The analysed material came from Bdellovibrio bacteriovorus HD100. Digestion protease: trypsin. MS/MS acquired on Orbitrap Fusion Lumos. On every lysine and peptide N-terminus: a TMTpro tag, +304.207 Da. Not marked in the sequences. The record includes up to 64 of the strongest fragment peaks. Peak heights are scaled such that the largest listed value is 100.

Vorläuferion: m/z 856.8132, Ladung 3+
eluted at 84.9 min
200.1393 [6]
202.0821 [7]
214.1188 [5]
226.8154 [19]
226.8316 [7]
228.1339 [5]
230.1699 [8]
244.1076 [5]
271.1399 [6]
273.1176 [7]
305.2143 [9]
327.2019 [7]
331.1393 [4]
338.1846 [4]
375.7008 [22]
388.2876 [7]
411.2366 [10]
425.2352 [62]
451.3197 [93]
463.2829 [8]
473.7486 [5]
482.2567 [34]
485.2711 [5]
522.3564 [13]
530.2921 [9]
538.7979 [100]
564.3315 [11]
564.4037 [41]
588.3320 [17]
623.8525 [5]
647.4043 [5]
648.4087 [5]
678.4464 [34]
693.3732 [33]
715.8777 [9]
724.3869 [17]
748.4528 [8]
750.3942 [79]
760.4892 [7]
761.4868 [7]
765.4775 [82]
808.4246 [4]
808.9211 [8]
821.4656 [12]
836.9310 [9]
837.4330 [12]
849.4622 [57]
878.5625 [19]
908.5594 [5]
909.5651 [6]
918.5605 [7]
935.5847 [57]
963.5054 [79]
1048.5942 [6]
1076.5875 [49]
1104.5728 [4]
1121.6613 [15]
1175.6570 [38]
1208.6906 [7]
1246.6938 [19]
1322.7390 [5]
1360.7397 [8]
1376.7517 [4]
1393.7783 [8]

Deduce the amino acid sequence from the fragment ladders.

With a charge of 3+, the precursor at m/z 856.8132 amounts to 2567.418 Da as a neutral molecule.

y ions: C-terminus first, starting mass water plus a proton (19.018):
y1 451.3197: +432.3019 = K(+304.21)
y2 564.4037: +113.0840 = L/I
y3 678.4464: +114.0427 = N
y4 765.4775: +87.0311 = S
y5 878.5625: +113.0850 = L/I
y6 935.5847: +57.0222 = G
y7 1121.6613: +186.0766 = W
y8 1208.6906: +87.0293 = S
y9 1322.7390: +114.0484 = N
y10 1393.7783: +71.0393 = A
Between the last y ion and the whole peptide (MH+): 1174.65 = residues not identified by this step

b ions in order from the N-terminus, measured from a proton (1.007):
b2 463.2829: +462.2756 = a gap that fits A + S, or G + T, after taking off the terminal +304.21 (order open)
b3 564.3315: +101.0486 = T
b4 693.3732: +129.0417 = E
b5 750.3942: +57.0210 = G
b6 849.4622: +99.0680 = V
b7 963.5054: +114.0432 = N
b8 1076.5875: +113.0821 = L/I
b9 1175.6570: +99.0695 = V
b10 1246.6938: +71.0368 = A
b11 1360.7397: +114.0459 = N

That gives {462.2756}TEGVNLVANSWGLSNLK; these steps do not settle the rest. L is written for L/I.

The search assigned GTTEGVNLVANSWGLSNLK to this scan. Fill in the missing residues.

The gap of 462.2756 is (+304.21)-GT, calculated 462.276.
Total: 2567.420 Da calculated, 2567.418 Da from the precursor.

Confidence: near certain
Assignments:
  200.14 internal NL-CO
  202.08 internal NS
  214.12 internal VN
  228.13 internal NL
  244.11 internal WG
  271.14 internal GVN
  273.12 internal ANS
  305.21 cleaved tag
  327.20 internal VNL
  331.14 internal SWG
  451.32 y1
  463.28 b2
  564.33 b3
  564.40 y2
  678.45 y3
  693.37 b4
  748.45 y4-NH3
  750.39 b5
  765.48 y4
  821.47 a6
  849.46 b6
  878.56 y5
  918.56 y6-NH3
  935.58 y6
  963.51 b7
  1048.59 a8
  1076.59 b8
  1121.66 y7
  1175.66 b9
  1208.69 y8
  1246.69 b10
  1322.74 y9
  1360.74 b11
  1376.75 y10-NH3
  1393.78 y10